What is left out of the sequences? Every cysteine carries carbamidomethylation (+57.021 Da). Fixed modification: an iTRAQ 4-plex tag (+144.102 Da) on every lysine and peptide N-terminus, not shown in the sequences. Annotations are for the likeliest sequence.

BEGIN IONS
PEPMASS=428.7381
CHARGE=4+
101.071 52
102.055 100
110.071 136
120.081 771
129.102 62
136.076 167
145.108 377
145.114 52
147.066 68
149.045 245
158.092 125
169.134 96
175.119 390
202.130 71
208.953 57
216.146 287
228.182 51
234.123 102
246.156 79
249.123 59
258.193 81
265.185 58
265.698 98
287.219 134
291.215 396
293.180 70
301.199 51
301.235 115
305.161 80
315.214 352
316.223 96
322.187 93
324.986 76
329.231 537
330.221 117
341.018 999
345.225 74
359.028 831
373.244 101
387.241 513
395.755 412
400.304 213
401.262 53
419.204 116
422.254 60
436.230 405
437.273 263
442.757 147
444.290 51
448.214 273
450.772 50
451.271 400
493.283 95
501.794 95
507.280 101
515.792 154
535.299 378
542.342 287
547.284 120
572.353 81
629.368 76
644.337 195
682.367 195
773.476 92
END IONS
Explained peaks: 175.119 is y1+ +R, 322.187 is y2+ +F, 436.230 is y3+ +N, 535.299 is y4+ +V, 682.367 is y5+ +F, 258.193 is b1+ +L, 265.698 is b2++ +K, 330.221 is b3++ +E, 773.476 is b4+ +N, 387.241 is b4++, 451.271 is b5++ +Q, 515.792 is b6++ +E, 158.092 is y1-NH3+, 305.161 is y2-NH3+, 419.204 is y3-NH3+, 442.757 is b5-NH3++, 507.280 is b6-NH3++, 101.071 is Imm-Q, 102.055 is Imm-E, 120.081 is Imm-F, 145.108 is cleaved tag
Possible peptides:
#1 LKENQEFVNFR (confidence 99%)
PTMs: only the fixed ones
Matched intensity: 38%
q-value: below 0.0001
Protein match: Protein NipSnap homolog 2 (Nipsnap2, O55126)
Protein positions: 139-149
Measured neutral mass: 1710.923 Da
Stretches of unproven order: none

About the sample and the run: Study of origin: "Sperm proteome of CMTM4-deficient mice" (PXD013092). The sample comes from Mus musculus. The sample: material: sperm; itraq mix: Cmtm4 knockout and wild type. Proteolysis: trypsin. Instrument for these spectra: Q Exactive.